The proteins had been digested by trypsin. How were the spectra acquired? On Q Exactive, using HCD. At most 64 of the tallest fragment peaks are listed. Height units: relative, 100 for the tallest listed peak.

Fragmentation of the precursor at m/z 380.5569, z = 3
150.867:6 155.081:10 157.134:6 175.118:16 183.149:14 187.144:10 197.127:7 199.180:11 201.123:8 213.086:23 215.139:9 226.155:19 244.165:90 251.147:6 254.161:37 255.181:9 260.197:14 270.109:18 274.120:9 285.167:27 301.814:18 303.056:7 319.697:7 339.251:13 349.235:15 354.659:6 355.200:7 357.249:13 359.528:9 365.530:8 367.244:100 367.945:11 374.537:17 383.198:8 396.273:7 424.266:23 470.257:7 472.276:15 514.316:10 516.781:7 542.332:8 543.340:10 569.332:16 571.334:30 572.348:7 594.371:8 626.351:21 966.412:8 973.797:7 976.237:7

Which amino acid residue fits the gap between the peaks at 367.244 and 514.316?
The spacing comes out at 147.072. That corresponds to phenylalanine (F), residue mass 147.068.

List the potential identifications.
RPLFGPDLPK
Confidence: 99%

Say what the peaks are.
244.165 is y2 | 357.249 is y3 | 472.276 is y4 | 569.332 is y5 | 285.167 is y5 2+ | 626.351 is y6 | 254.161 is b2 | 367.244 is b3 | 514.316 is b4 | 571.334 is b5 | 226.155 is y2-H2O | 349.235 is b3-H2O | 175.118 is b3-H2O 2+ | 339.251 is a3 | 543.340 is a5 | 155.081 is GP internal | 213.086 is PD internal | 270.109 is GPD internal

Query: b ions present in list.
b2, b3, b4 and b5.

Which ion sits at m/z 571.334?
Ion: b5. m/z: 571.334. Corresponds to the first 5 residues (RPLFG), charge 1+.

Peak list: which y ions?
y2, y3, y4, y5 and y6.

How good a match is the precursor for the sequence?
Calculated m/z 380.5572 implies an error of -0.9 ppm.